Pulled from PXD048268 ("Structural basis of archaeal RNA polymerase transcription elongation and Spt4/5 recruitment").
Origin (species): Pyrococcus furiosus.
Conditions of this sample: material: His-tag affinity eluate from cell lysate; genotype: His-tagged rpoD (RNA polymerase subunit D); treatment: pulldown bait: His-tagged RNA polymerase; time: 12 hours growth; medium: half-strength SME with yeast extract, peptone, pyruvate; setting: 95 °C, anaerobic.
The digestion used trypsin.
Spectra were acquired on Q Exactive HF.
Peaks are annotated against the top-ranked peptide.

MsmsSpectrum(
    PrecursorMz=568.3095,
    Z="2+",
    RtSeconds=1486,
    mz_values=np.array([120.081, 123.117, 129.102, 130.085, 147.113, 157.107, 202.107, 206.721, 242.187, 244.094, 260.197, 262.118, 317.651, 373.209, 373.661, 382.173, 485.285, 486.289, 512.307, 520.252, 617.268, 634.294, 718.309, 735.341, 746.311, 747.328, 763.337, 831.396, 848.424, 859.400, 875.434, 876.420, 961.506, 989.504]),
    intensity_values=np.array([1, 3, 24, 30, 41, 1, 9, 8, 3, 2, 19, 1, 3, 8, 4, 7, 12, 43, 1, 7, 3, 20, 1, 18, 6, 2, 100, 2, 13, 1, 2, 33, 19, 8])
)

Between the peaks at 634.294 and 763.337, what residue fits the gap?
The two peaks differ by 129.043; this matches glutamate (E), residue mass 129.043.

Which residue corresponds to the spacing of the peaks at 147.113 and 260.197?
The step is 113.084; leucine or isoleucine (L/I) has residue mass 113.084 and matches it.

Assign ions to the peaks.
147.113 is y1 +K, 260.197 is y2 +I, 520.252 is b4, 634.294 is b5 +N, 317.651 is b5^2+, 763.337 is b6 +E, 382.173 is b6^2+, 876.420 is b7 +I, 989.504 is b8 +I, 129.102 is y1-H2O, 130.085 is y1-NH3, 242.187 is y2-H2O, 961.506 is y8-H2O, 617.268 is b5-NH3, 746.311 is b6-NH3, 373.661 is b6-NH3^2+, 859.400 is b7-NH3, 735.341 is a6, 848.424 is a7, 244.094 is internal NE, 262.118 is internal FN, 120.081 is imm F

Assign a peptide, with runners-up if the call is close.
RSEFNEIIK
Confidence: confident, 99%